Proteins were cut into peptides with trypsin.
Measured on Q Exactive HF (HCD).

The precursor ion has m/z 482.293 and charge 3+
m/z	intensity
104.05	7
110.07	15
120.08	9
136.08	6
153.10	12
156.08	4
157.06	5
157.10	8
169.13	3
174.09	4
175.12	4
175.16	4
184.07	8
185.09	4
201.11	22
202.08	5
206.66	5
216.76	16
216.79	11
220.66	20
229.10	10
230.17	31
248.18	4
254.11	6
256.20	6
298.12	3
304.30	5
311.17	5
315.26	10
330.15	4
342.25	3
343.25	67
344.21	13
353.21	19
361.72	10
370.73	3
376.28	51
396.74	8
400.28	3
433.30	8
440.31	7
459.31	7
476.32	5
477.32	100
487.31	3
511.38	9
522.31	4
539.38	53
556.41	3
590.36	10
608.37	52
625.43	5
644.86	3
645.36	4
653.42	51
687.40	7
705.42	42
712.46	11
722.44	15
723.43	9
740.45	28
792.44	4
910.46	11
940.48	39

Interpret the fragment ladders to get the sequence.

From precursor m/z 482.293 and charge 3+, the neutral mass comes to 1443.857 Da.

From a start of water plus a proton (19.018), the y ions read from the C-terminal end:
y1 376.28: +357.26 = K(+229.16)
y2 477.32: +101.04 = T
y3 608.37: +131.05 = M
y4 705.42: +97.05 = P
Step from the last y ion to MH+: 739.44 = a gap (residues unknown)

Beginning at a proton (1.007), read the b ions from the N-terminus:
b1 343.25: +342.24 = L/I with the terminal +229.16
b2 440.31: +97.06 = P
b3 539.38: +99.07 = V
b4 653.42: +114.04 = N
b5 740.45: +87.03 = S

This spectrum was matched to [+229.1629]-LPVNSPMTK[+229.1629], which has a computed mass of 1443.853 Da. Caveat: nothing in these steps tells L from I.

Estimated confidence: firm
Labelled peaks:
mz,ion
104.05,Imm-M
157.10,SP-CO internal
174.09,NS-CO internal
184.07,NS-H2O internal
185.09,SP internal
201.11,PM-CO internal
202.08,NS internal
229.10,PM internal
230.17,cleaved tag
311.17,PVN internal
315.26,a1
330.15,PMT internal
343.25,b1
344.21,y4-H2O++
353.21,y4++
376.28,y1
440.31,b2
459.31,y2-H2O
477.32,y2
511.38,a3
539.38,b3
590.36,y3-H2O
608.37,y3
625.43,a4
653.42,b4
687.40,y4-H2O
705.42,y4
722.44,b5-H2O
740.45,b5